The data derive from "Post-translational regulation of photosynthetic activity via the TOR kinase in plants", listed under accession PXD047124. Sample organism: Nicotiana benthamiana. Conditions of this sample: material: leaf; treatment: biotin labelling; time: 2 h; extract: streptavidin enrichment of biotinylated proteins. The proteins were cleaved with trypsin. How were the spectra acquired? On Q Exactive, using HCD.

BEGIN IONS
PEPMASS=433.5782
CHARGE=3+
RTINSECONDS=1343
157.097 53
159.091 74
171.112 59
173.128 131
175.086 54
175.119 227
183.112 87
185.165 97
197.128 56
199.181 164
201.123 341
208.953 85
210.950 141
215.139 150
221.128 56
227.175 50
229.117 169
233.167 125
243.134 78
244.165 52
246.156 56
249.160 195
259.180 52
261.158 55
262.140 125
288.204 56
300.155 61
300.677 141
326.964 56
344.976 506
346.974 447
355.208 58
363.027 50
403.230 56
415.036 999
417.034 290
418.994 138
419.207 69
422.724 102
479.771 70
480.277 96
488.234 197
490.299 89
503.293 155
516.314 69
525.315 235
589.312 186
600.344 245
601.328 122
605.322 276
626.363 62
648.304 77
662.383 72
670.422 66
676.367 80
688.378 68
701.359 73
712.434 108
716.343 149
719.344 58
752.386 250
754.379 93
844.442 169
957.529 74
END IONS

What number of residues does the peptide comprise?
Number of residues: 11.

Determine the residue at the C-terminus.
K, that is, lysine.

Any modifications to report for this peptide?
Modifications to report: none.

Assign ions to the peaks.
y2: 262.14
y4: 488.23
y5: 601.33
y6: 716.34
y7: 844.44
y7^2: 422.72
y8: 957.53
b2: 229.12
a2: 201.12

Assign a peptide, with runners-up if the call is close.
VEIIKDLPEDK
Confidence: firm